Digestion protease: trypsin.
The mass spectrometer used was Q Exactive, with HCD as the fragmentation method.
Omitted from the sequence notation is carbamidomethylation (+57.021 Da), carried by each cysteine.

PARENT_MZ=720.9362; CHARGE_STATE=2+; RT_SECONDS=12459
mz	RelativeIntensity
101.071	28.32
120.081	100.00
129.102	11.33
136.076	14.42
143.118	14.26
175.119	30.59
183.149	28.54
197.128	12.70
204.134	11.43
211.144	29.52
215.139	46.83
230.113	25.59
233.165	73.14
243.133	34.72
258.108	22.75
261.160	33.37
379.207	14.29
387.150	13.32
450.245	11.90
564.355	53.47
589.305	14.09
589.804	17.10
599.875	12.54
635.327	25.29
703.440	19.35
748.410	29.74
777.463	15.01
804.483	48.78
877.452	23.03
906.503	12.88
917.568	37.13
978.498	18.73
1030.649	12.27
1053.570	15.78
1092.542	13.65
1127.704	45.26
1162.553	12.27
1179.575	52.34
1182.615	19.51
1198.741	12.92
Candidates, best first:
- EIAPLLTATLLTGK | firm, 99%
Mods: none; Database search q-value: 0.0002; Neutral mass: 1439.858 Da
Peak assignments:
  129.10 y1-H2O
  204.13 y2
  215.14 a2
  243.13 b2
  564.36 y11++
  599.88 y12++
  703.44 y7
  804.48 y8
  917.57 y9
  1030.65 y10
  1127.70 y11
  1198.74 y12